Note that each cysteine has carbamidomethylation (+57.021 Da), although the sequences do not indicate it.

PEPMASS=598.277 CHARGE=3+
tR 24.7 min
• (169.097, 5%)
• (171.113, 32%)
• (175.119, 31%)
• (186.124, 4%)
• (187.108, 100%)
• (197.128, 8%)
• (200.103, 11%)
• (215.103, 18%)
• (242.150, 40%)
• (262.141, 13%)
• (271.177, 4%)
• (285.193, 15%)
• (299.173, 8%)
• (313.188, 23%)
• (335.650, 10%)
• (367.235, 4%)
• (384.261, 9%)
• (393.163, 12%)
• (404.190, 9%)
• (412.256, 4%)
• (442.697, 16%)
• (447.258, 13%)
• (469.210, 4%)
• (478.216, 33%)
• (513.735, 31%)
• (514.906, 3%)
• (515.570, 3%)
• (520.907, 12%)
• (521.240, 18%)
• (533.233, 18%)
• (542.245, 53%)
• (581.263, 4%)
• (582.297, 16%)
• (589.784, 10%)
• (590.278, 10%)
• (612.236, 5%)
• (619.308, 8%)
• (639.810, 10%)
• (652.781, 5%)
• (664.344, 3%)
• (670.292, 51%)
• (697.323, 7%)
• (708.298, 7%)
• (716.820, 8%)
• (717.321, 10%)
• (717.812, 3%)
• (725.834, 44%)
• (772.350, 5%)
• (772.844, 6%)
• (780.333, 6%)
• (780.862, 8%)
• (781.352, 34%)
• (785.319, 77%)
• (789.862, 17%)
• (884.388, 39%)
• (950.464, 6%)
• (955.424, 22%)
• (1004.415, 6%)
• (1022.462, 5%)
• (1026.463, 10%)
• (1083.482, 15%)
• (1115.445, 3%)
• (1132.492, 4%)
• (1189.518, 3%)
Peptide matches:
1. DVQGDDGRPAYGDGKDK (prob. 99%)
Formula: C73H113N23O30; Calculated monoisotopic mass: 1791.8024 Da; Matched intensity: 29%; Bonds covered: 9 of 16; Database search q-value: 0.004; Termini: one end was not made by the enzyme; Order not fixed by the main ion series: D1-V2, G7-R8, P9-Y11, G12-D13, G14-K15, D16-K17
Interpreted peaks: {"187.108": "a2", "215.103": "b2", "262.141": "y2", "447.258": "y4", "582.297": "y11(2+)", "619.308": "y6", "639.810": "y12(2+)", "697.323": "y13(2+)", "717.321": "y14-17(2+)", "725.834": "y14(2+)", "780.862": "y15-18(2+)", "781.352": "y15-17(2+)", "789.862": "y15(2+)", "950.464": "y9"}

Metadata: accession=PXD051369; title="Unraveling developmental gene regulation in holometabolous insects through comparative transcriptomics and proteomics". organism=Bombyx mori. Recorded for this sample: material: whole animal; time: pupa, day 3 post-pupation; stage: pupa. Digestion: trypsin. Fragment spectra were generated by HCD and measured on Orbitrap Exploris 480.